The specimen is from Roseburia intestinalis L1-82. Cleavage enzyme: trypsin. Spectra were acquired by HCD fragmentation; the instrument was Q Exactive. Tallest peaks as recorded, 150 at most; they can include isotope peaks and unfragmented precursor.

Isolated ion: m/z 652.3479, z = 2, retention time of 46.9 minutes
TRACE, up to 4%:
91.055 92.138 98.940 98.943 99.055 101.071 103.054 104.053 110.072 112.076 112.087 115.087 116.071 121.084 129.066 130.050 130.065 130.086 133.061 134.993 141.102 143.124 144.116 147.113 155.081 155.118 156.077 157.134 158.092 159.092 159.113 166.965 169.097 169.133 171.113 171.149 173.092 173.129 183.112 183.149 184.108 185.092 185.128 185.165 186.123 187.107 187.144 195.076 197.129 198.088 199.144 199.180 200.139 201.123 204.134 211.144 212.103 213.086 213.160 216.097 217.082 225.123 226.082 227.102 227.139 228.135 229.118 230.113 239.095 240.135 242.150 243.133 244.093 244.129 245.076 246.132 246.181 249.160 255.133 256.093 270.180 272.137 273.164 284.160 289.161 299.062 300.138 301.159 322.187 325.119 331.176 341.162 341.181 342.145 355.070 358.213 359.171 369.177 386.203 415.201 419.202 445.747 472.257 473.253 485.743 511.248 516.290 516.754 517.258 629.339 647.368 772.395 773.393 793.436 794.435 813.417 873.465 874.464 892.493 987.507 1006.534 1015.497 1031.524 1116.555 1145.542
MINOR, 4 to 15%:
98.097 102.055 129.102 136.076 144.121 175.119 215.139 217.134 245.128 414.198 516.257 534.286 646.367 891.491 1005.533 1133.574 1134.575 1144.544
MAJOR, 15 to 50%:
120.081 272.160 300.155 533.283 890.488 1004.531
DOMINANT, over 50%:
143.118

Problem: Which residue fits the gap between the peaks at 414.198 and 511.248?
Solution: The gap equals 97.050 and corresponds to proline (P), which has a residue mass of 97.053.

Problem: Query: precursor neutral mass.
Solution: 1302.681 Da = 2 × (m/z − 1.00728).

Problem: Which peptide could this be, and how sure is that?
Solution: (+57.02)-IENPFLPFNR
How sure: 85%

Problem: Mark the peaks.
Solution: 175.119 (y1), 289.161 (y2), 533.283 (y4), 646.367 (y5), 793.436 (y6), 890.488 (y7), 445.747 (y7^2), 1004.531 (y8), 1133.574 (y9), 171.113 (b1), 300.155 (b2), 414.198 (b3), 511.248 (b4), 158.092 (y1-NH3), 272.137 (y2-NH3), 419.202 (y3-NH3), 516.257 (y4-NH3), 629.339 (y5-NH3), 873.465 (y7-NH3), 987.507 (y8-NH3), 1116.555 (y9-NH3), 143.118 (a1), 272.160 (a2), 386.203 (a3), 183.149 (LP-CO internal), 184.108 (NP-CO internal), 211.144 (LP internal), 212.103 (NP internal), 216.097 (EN-CO internal), 217.134 (PF-CO internal), 226.082 (EN-H2O internal), 244.093 (EN internal), 245.128 (PF internal), 358.213 (PFL internal), 359.171 (NPF internal), 472.257 (NPFL internal), 102.055 (imm. E), 112.087 (imm. R-NH3), 120.081 (imm. F), 121.084 (imm. F isotope), 144.121 (a1 isotope), 246.132 (PF internal isotope), 273.164 (a2 isotope), 301.159 (b2 isotope), 415.201 (b3 isotope), 517.258 (y4-NH3 isotope), 534.286 (y4 isotope), 647.368 (y5 isotope), 794.435 (y6 isotope), 874.464 (y7-NH3 isotope), 891.491 (y7 isotope), 892.493 (y7 2nd isotope), 1005.533 (y8 isotope), 1006.534 (y8 2nd isotope), 1134.575 (y9 isotope)

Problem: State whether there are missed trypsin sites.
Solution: Missed sites: 0.

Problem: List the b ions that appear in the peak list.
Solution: b1, b2, b3 and b4.

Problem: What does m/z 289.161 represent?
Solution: m/z 289.161 is assigned as y2, that is, the last 2 residues (NR), charge 1+.